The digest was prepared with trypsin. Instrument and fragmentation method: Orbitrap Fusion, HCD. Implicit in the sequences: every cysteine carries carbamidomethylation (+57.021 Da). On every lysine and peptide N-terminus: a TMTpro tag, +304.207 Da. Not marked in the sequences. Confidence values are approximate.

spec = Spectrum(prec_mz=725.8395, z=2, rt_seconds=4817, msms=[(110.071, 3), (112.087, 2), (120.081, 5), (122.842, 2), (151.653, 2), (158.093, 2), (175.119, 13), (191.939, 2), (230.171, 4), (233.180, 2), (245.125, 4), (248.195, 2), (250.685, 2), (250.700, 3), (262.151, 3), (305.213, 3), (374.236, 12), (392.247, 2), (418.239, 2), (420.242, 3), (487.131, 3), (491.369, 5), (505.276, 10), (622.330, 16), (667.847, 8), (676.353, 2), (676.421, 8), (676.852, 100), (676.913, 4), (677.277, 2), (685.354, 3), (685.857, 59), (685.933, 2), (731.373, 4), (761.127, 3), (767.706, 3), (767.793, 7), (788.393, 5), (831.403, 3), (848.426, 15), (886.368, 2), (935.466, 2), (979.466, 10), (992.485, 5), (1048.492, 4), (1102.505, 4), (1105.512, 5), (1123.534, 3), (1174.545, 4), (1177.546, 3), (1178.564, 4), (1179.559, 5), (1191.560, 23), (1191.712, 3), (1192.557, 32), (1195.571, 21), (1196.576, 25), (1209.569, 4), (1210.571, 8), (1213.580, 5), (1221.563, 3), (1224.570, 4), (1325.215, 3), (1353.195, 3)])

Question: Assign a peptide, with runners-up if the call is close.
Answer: S[Phospho]MPEGFGVSR
ID confidence: near certain, 99%

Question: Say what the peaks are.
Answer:
- 112.087: immonium R-NH3
- 120.081: immonium F
- 158.093: y1-NH3
- 175.119: y1
- 245.125: y2-NH3
- 262.151: y2
- 305.213: whole tag
- 418.239: y4
- 505.276: b2-H3PO4
- 622.330: y6
- 676.852: precursor-H3PO4++
- 731.373: b4-H3PO4
- 788.393: b5-H3PO4
- 831.403: y8-NH3
- 848.426: y8
- 886.368: b5
- 935.466: b6-H3PO4
- 979.466: y9
- 992.485: b7-H3PO4

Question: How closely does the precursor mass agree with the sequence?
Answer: The calculated m/z is 725.8397, so the error is -0.2 ppm.

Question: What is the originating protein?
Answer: Signal-induced proliferation-associated 1-like protein 1 (Sipa1l1, Q8C0T5), residues 1170 to 1179.

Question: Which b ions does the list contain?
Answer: b5.